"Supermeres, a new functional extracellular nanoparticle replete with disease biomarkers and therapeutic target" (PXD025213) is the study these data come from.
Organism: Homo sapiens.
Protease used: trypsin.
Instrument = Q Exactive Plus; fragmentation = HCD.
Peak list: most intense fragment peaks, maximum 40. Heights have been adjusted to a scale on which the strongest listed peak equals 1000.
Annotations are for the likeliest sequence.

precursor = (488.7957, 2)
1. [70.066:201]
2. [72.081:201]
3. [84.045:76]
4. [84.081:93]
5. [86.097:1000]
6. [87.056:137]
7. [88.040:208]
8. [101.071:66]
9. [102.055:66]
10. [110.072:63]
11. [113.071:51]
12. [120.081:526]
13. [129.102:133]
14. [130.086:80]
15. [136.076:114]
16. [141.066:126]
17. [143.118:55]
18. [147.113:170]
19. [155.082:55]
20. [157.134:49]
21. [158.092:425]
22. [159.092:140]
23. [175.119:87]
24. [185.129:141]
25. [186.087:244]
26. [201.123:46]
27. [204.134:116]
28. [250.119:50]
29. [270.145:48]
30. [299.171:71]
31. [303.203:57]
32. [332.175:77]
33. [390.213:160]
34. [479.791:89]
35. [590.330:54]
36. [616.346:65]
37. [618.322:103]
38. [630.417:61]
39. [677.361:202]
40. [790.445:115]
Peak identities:
- Imm-V, 72.08
- Imm-Q-NH3, 84.05
- Imm-K-NH3, 84.08
- Imm-L/I, 86.10
- a1, 101.07
- Imm-F, 120.08
- y1-H2O, 129.10
- y1-NH3, 130.09
- y1, 147.11
- y3, 303.20
- p-H2O^2+, 479.79
- y6, 630.42
Proposed sequence: QAFTLLGVK
Posterior probability: 0.90
Elemental formula: C46H77N11O12
Calculated monoisotopic mass: 975.5753 Da
Precursor error: +1.6 ppm
Share of listed intensity explained: 44%
Bonds covered: 3 of 8
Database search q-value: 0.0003
Taxon: Homo sapiens
Stretches of unproven order: Q1-F3, T4-L6, G7-V8
Apparently also in the isolation window: NALSSLWGK/2 at m/z 488.27, with b2 186.09, y2 204.13, b3 299.17, y3 390.21, y5 590.33, y6 677.36, y7 790.45